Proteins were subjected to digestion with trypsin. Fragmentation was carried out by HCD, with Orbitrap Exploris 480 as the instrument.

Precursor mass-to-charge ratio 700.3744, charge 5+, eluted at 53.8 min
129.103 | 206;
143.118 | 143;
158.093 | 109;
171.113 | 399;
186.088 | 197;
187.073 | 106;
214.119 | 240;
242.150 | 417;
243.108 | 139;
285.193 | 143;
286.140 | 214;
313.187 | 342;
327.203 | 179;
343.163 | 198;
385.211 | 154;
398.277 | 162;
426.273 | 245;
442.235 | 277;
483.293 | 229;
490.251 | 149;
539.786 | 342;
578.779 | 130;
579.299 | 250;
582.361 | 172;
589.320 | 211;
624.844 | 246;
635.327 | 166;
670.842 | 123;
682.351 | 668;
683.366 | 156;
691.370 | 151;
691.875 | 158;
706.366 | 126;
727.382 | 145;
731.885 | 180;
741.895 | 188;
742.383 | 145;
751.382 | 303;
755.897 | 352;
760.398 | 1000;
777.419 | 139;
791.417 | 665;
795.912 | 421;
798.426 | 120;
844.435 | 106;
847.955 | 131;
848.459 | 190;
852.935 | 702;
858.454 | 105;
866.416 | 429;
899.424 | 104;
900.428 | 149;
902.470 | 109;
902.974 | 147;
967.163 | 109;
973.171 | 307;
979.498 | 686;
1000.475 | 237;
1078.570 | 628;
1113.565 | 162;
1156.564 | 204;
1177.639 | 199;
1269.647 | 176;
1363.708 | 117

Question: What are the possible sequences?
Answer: VAAALGVTGDAVERAEALVNAGVDAVVIDTAHGHTK
Confidence in the match: 99%

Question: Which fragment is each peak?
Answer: 442.235: y4, 579.299: y5, 751.382: y7, 866.416: y8, 979.498: y9, 490.251: y9^2, 1078.570: y10, 539.786: y10^2, 1177.639: y11, 589.320: y11^2, 624.844: y12^2, 1363.708: y13, 682.351: y13^2, 731.885: y14^2, 760.398: y15^2, 795.912: y16^2, 852.935: y17^2, 902.470: y18^2, 706.366: y21^3, 171.113: b2, 242.150: b3, 313.187: b4, 426.273: b5, 483.293: b6, 582.361: b7, 691.370: b15^2, 755.897: b16^2, 791.417: b17^2, 847.955: b18^2, 129.103: y1-H2O, 844.435: y17-NH3^2, 143.118: a2, 285.193: a4, 398.277: a5, 158.093: internal NA-CO, 186.088: internal NA, 187.073: internal DA, 214.119: internal VN, 243.108: internal NAG, 286.140: internal DAV, 327.203: internal LVN, 343.163: internal GDAV, 385.211: internal AEAL, 691.875: b15^2 isotope, 848.459: b18^2 isotope, 902.974: y18^2 isotope

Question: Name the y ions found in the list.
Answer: y4, y5, y7, y8, y9, y10, y11, y12, y13, y14, y15, y16, y17, y18 and y21.

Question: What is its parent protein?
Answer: Inosine-5'-monophosphate dehydrogenase (guaB, F0RFY9, Cellulophaga lytica), residues 223 to 258.